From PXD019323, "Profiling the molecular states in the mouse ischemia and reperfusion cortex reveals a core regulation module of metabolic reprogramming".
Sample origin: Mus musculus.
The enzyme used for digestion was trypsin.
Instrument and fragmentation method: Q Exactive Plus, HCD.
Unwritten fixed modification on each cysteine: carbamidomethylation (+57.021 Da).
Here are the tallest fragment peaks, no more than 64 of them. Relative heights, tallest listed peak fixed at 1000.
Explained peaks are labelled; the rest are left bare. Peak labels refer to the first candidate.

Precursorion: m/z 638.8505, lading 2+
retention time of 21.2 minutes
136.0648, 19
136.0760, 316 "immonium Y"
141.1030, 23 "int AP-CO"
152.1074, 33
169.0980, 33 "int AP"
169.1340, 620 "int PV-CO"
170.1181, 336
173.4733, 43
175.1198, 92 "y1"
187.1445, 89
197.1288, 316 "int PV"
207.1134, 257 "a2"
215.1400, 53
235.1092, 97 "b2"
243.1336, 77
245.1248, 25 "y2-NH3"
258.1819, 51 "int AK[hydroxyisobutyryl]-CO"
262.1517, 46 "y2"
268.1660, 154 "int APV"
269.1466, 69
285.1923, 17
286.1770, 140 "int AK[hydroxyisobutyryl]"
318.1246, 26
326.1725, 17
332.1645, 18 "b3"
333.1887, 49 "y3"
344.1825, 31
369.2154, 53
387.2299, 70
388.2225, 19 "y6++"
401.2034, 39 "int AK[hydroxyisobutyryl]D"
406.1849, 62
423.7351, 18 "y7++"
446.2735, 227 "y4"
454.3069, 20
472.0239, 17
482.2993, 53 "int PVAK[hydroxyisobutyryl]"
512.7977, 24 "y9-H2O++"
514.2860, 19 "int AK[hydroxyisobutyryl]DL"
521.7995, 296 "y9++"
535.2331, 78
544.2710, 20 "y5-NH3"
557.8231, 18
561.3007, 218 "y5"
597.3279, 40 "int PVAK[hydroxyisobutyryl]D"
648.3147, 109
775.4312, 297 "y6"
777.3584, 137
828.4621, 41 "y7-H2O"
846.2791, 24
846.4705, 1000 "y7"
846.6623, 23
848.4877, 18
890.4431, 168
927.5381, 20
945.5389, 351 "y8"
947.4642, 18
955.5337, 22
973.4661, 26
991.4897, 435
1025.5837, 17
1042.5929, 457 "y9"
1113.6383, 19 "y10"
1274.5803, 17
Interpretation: YAPVAK[hydroxyisobutyryl]DLASR (90%)
PTMs: hydroxyisobutyrylation on K6
Molecular formula: C57H93N15O18
Calculated monoisotopic mass: 1275.6823 Da
Intensity explained: 71%
Protein's organism: Mus musculus